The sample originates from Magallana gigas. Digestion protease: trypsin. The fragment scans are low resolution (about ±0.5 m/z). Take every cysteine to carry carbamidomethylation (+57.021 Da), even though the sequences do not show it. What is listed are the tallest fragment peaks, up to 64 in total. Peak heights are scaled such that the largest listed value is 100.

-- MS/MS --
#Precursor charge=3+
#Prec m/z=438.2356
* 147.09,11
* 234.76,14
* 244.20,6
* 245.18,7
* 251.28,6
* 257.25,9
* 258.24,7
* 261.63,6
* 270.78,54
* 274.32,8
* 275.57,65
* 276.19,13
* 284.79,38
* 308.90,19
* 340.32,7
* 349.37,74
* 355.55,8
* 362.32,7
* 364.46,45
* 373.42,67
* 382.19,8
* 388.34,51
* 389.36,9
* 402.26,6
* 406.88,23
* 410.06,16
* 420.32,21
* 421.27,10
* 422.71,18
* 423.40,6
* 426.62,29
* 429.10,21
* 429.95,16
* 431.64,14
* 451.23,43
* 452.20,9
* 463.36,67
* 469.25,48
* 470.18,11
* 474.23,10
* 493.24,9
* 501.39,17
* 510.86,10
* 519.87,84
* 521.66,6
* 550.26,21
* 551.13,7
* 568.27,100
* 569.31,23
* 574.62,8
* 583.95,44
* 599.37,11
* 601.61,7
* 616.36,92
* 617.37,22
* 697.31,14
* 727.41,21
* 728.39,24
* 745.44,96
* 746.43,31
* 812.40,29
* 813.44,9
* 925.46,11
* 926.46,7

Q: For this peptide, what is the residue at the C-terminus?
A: K (lysine).

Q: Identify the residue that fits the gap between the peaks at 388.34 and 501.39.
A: The two peaks differ by 113.05; this matches leucine or isoleucine (L/I), residue mass 113.08.

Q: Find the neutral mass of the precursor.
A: 1311.685 Da, the result of (m/z minus 1.00728) times 3.

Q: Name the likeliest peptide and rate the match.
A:
#1 HLMSVEDLLQK	0.99

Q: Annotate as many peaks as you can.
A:
- 147.09: y1
- 284.79: b5++
- 308.90: y5++
- 340.32: b6-H2O++
- 349.37: b6++
- 373.42: y6++
- 382.19: b3
- 388.34: y3
- 389.36: y3 13C
- 406.88: b7++
- 422.71: y7++
- 451.23: b4-H2O
- 452.20: b4-H2O 13C
- 463.36: b8++
- 469.25: b4
- 470.18: b4 13C
- 501.39: y4
- 510.86: b9-H2O++
- 519.87: b9++
- 550.26: b5-H2O
- 551.13: b5-H2O 13C
- 568.27: b5
- 569.31: b5 13C
- 583.95: b10++
- 599.37: y5-NH3
- 616.36: y5
- 617.37: y5 13C
- 697.31: b6
- 727.41: y6-H2O
- 728.39: y6-NH3
- 745.44: y6
- 746.43: y6 13C
- 812.40: b7
- 813.44: b7 13C
- 925.46: b8
- 926.46: b8 13C

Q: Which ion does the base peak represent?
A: The ion observed at m/z 568.27 is b5. It represents the first 5 residues (HLMSV), charge 1+.

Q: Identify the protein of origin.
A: Spectrin beta chain (CGI_10013845, K1QFR9), residues 550 to 560 (not unique: other genes encoding it, 1).

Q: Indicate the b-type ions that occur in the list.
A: b3, b4, b5, b6, b7, b8, b9 and b10.